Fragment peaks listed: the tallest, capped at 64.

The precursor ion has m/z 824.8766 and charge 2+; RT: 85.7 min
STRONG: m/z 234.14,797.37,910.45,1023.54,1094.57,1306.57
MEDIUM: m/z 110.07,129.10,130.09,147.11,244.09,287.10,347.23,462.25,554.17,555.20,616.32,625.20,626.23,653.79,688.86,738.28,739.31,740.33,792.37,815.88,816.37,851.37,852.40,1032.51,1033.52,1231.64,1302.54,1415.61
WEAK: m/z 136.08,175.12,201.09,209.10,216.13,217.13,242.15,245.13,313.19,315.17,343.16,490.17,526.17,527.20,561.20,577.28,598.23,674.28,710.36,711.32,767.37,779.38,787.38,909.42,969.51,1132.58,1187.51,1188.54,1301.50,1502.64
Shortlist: {"DNGMHALIGYDDLSK": 0.90}
Theoretical neutral mass: 1647.7563 Da
Matched intensity: 65%
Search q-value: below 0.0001
Residues whose order the peaks leave open: none
Fragment ions:
147.11 y1
234.14 y2
347.23 y3
462.25 y4
577.28 y5
740.33 y6
797.37 y7
910.45 y8
1023.54 y9
1094.57 y10
1231.64 y11
616.32 y11 2+
710.36 y13 2+
767.37 y14 2+
287.10 b3
555.20 b5
626.23 b6
739.31 b7
852.40 b8
909.42 b9
1187.51 b11
1302.54 b12
1415.61 b13
1502.64 b14
129.10 y1-H2O
130.09 y1-NH3
216.13 y2-H2O
527.20 a5
711.32 a7
815.88 parent-H2O 2+
816.37 parent-NH3 2+
209.10 internal HA
110.07 H immonium
136.08 Y immonium
Apparently also in the isolation window: GDAVPDEADNWQFGK (2+, m/z 824.86): b3 244.09, b4 343.16, y6 779.38, y11 1306.57

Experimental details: Proteins were digested with trypsin. The instrument in this experiment was Orbitrap Exploris 480; ions were fragmented by HCD.